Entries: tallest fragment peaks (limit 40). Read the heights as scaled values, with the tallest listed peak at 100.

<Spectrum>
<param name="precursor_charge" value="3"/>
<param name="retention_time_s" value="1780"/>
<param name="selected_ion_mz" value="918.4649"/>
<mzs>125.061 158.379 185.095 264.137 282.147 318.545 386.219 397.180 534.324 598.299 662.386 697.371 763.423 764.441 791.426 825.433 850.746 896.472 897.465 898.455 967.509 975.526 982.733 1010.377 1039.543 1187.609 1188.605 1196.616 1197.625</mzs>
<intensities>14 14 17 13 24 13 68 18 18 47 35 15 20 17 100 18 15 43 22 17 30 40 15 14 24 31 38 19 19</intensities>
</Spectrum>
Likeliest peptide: (+304.21)-AGTQEPSPDPTTASAAAAQVPDGGPR
How sure: 90%
PTMs: a TMTpro tag on the N-terminus
Elemental formula: C109[13C]7H186N32[15N]2O43
Monoisotopic mass: 2752.3589 Da
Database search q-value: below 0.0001
Protein: non-specific serine/threonine protein kinase (Wnk2, E9QM73)
Neutral mass: 2752.373 Da
Interpreted peaks:
PS internal: 185.095
PSP-H2O internal: 264.137
PSP internal: 282.147
y4: 386.219
b3: 534.324
y6: 598.299
b4: 662.386
y7: 697.371
b5: 791.426
y8: 825.433
y9: 896.472
y10: 967.509
b7: 975.526
b9: 1187.609
b9 M+1: 1188.605
y13: 1196.616
y13 M+1: 1197.625

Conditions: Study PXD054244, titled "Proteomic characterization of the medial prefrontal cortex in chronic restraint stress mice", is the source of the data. Taxonomy: Mus musculus. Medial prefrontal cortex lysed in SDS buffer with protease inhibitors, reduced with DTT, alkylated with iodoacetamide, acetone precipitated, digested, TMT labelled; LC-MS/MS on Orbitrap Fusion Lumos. Experimental condition: material: medial prefrontal cortex. Enzyme used for proteolysis: trypsin. Acquisition instrument: Orbitrap Fusion Lumos.